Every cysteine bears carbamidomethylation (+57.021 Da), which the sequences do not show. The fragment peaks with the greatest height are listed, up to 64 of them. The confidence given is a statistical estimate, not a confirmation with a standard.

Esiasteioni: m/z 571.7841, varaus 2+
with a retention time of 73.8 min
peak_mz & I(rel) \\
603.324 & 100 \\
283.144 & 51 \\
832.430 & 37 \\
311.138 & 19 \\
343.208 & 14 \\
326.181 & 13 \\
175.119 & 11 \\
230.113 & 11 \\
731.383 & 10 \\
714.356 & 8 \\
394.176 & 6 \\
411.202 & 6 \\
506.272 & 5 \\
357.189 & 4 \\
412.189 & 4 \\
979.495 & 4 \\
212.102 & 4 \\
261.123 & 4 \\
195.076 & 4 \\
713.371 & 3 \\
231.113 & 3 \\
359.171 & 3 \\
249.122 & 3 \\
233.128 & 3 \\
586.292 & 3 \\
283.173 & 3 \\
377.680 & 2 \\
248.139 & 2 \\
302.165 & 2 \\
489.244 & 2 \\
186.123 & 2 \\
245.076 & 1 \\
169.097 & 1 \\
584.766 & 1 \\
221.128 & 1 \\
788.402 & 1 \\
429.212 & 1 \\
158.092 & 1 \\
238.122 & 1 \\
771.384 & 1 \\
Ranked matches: {"YFTQPYPAR": "99%"}
Formula: C55H75N13O14 | Calculated monoisotopic mass: 1141.5556 Da | Matched intensity: 90%
Fragment ions: 158.092 y1-NH3 | 169.097 int. PA | 175.119 y1 | 212.102 int. TQ-H2O | 221.128 int. FT-CO | 230.113 int. TQ | 231.113 int. FT-H2O | 233.128 int. PY-CO | 249.122 int. FT | 261.123 int. PY | 283.144 a2 | 302.165 y5^2 | 311.138 b2 | 326.181 y3-NH3 | 343.208 y3 | 394.176 b3-H2O | 412.189 b3 | 429.212 int. PYPA | 489.244 y4-NH3 | 506.272 y4 | 586.292 y5-NH3 | 603.324 y5 | 714.356 y6-NH3 | 731.383 y6 | 832.430 y7 | 979.495 y8

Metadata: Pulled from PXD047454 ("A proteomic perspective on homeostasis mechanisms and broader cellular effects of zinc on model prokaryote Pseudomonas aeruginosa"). Biological source: Pseudomonas aeruginosa PAO1. Sample details: material: cells; medium: M9 minimal medium; time: 16 h (mid-log phase). Digestion enzyme: trypsin. Acquisition instrument: Q Exactive.